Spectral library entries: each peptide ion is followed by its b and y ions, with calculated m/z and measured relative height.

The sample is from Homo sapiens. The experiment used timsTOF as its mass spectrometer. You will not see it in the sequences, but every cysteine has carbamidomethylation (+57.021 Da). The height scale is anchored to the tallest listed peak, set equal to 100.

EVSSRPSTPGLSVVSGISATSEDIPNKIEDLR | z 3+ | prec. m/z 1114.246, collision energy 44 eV
288.203 -- 10 [y2+],
532.273 -- 18 [y4+],
559.283 -- 20 [b5+],
645.357 -- 21 [y5+],
649.341 -- 32 [b13++],
984.547 -- 18 [y8+],
998.490 -- 20 [b10+],
1065.040 -- 28 [b22++],
1111.574 -- 10 [b11+],
1115.582 -- 100 [y21++],
1122.553 -- 10 [b23++],
1179.095 -- 9 [b24++],
1200.635 -- 14 [y23++]

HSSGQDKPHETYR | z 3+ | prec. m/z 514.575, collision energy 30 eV
401.696 -- 54 [y6++],
439.230 -- 14 [y3+],
465.743 -- 23 [y7++],
497.210 -- 54 [b5+],
568.273 -- 36 [y4+],
612.237 -- 40 [b6+],
615.797 -- 33 [y10++],
659.313 -- 45 [y11++],
702.829 -- 54 [y12++],
705.331 -- 48 [y5+],
740.332 -- 64 [b7+],
802.384 -- 100 [y6+]

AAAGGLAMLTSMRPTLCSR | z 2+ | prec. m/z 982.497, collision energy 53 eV
328.162 -- 100 [b5+],
512.283 -- 73 [b7+],
535.266 -- 32 [y4+],
636.313 -- 52 [y5+],
733.366 -- 89 [y6+],
857.455 -- 85 [b10+]

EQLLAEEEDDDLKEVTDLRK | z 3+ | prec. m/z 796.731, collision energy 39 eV
371.193 -- 100 [b3+],
416.298 -- 32 [y3+],
484.277 -- 51 [b4+],
555.314 -- 77 [b5+],
608.848 -- 14 [y10++],
632.373 -- 66 [y5+],
731.441 -- 30 [y6+],
788.397 -- 53 [y13++],
852.918 -- 27 [y14++],
917.439 -- 29 [y15++],
952.958 -- 41 [y16++],
1009.500 -- 41 [y17++],
1066.042 -- 56 [y18++]

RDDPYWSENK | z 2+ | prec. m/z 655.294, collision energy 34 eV
387.162 -- 100 [b3+],
477.230 -- 90 [y4+],
484.215 -- 17 [b4+],
647.278 -- 93 [b5+],
663.310 -- 29 [y5+],
833.358 -- 98 [b6+],
920.390 -- 70 [b7+],
923.426 -- 69 [y7+],
1049.432 -- 45 [b8+],
1163.475 -- 84 [b9+]

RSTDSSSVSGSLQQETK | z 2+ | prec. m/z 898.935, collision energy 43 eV
460.215 -- 91 [b4+],
505.262 -- 70 [y4+],
547.247 -- 77 [b5+],
721.311 -- 48 [b7+],
820.380 -- 33 [b8+],
977.490 -- 100 [y9+],
1337.654 -- 40 [y13+],
1420.666 -- 63 [b14+]

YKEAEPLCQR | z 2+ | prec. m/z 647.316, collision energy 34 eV
292.166 -- 42 [b2+],
421.208 -- 48 [b3+],
492.245 -- 41 [b4+],
576.292 -- 47 [y4+],
621.288 -- 50 [b5+],
673.345 -- 100 [y5+],
802.388 -- 27 [y6+],
873.425 -- 15 [y7+],
1002.467 -- 31 [y8+],
1119.514 -- 12 [b9+]

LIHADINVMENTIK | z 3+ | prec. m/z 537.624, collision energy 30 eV
435.271 -- 40 [b4+],
550.298 -- 54 [b5+],
604.330 -- 100 [y5+],
663.382 -- 32 [b6+],
735.371 -- 41 [y6+],
777.425 -- 29 [b7+]

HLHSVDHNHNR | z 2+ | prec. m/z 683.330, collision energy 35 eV
251.150 -- 29 [b2+],
289.162 -- 66 [y2+],
388.209 -- 25 [b3+],
426.221 -- 40 [y3+],
540.264 -- 67 [y4+],
574.310 -- 19 [b5+],
677.323 -- 64 [y5+],
689.337 -- 36 [b6+],
792.350 -- 94 [y6+],
826.395 -- 32 [b7+],
891.418 -- 31 [y7+],
940.438 -- 46 [b8+],
978.450 -- 48 [y8+],
1115.509 -- 100 [y9+]

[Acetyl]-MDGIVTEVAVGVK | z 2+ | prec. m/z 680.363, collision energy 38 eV
289.085 -- 83 [b2+],
303.203 -- 33 [y3+],
346.107 -- 87 [b3+],
402.271 -- 5 [y4+],
459.191 -- 43 [b4+],
473.308 -- 50 [y5+],
572.377 -- 26 [y6+],
659.307 -- 24 [b6+],
701.419 -- 49 [y7+],
802.467 -- 100 [y8+],
887.418 -- 38 [b8+],
901.535 -- 74 [y9+],
1014.619 -- 27 [y10+],
1071.641 -- 35 [y11+]

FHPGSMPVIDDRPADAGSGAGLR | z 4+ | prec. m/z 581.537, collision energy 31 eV
285.135 -- 52 [b2+],
345.224 -- 24 [y3+],
377.671 -- 28 [b7++],
382.187 -- 32 [b3+],
416.262 -- 22 [y4+],
439.209 -- 8 [b4+],
473.283 -- 22 [y5+],
526.241 -- 4 [b5+],
541.260 -- 27 [b10++],
560.315 -- 32 [y6+],
564.299 -- 33 [y12++],
617.337 -- 50 [y7+],
621.813 -- 31 [y13++],
657.281 -- 100 [b6+],
679.326 -- 52 [y14++],
688.374 -- 29 [y8+],
735.868 -- 52 [y15++],
785.403 -- 58 [y16++],
833.929 -- 34 [y17++],
853.403 -- 25 [b8+],
942.965 -- 12 [y19++],
971.476 -- 19 [y20++]

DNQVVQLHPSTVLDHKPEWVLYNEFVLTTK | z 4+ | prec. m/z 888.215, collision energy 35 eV
349.208 -- 70 [y3+],
358.136 -- 95 [b3+],
457.204 -- 100 [b4+],
462.292 -- 50 [y4+],
556.273 -- 61 [b5+],
557.793 -- 83 [y9++],
561.361 -- 48 [y5+],
614.335 -- 46 [y10++],
684.331 -- 62 [b6+],
708.429 -- 20 [y6+],
797.415 -- 23 [b7+],
837.472 -- 26 [y7+],
906.474 -- 15 [b16++],
934.004 -- 53 [y15++],
934.474 -- 30 [b8+],
951.515 -- 50 [y8+],
1002.533 -- 86 [y16++],
1114.578 -- 33 [y9+],
1116.589 -- 39 [y18++],
1162.095 -- 43 [b20++],
1227.662 -- 48 [y10+],
1308.689 -- 64 [y22++],
1326.730 -- 39 [y11+]

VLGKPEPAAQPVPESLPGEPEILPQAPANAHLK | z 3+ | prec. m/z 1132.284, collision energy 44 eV
580.333 -- 66 [y11++],
749.922 -- 54 [y14++],
750.426 -- 51 [y7+],
750.906 -- 75 [b15++],
807.448 -- 62 [b16++],
891.481 -- 18 [y17++],
949.007 -- 68 [b19++],
949.521 -- 42 [y9+],
991.557 -- 69 [b10+],
1046.574 -- 17 [y10+],
1104.587 -- 81 [y21++],
1118.597 -- 100 [b22++],
1187.678 -- 49 [b12+]